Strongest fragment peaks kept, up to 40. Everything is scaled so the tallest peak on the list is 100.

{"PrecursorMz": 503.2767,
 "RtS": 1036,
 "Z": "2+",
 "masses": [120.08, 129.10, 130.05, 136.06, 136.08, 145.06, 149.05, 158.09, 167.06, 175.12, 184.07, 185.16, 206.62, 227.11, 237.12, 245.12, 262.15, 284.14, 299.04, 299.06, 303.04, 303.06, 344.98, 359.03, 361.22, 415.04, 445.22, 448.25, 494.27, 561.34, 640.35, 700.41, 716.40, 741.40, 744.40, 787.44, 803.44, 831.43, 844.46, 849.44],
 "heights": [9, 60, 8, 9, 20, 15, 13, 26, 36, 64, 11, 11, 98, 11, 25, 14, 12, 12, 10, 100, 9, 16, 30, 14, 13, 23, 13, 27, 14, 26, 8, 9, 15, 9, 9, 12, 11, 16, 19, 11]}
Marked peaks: {"b2": 145.06, "y1-NH3": 158.09, "y1": 175.12, "b3-H2O": 184.07, "y2-NH3": 245.12, "y2": 262.15, "y3": 361.22, "b5": 445.22, "y4": 448.25, "parent-H2O++": 494.27, "y5": 561.34, "y6-NH3": 700.41, "a8": 716.40, "b8": 744.40, "y7-NH3": 787.44, "a9": 803.44, "b9": 831.43, "y8-NH3": 844.46}
Ranking:
#1 GSGSRISVSR (prob. 0.99)
PTMs: none
Share of listed intensity explained: 38%
Backbone bonds with an ion: 6 of 9
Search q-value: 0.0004
Protein match: Keratin, type I cytoskeletal 18 (KRT18, P05783)
Protein positions: 41-50
Peptide ends: one end was not made by the enzyme
Order not shown by the fragments: G1-S2, G3-R5

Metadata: Source organism: Homo sapiens. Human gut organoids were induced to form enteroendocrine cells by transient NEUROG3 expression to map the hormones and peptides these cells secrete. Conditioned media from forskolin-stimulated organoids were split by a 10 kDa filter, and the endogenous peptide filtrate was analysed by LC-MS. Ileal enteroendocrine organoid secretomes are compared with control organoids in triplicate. Experimental condition: material: organoid conditioned medium; treatment: forskolin; dose: 10 µM; time: 24 h secretion after 5 days differentiation; extract: 10 kDa filtrate, endogenous peptides. For digestion, trypsin was used. Acquisition details: instrument Q Exactive HF, fragmentation HCD.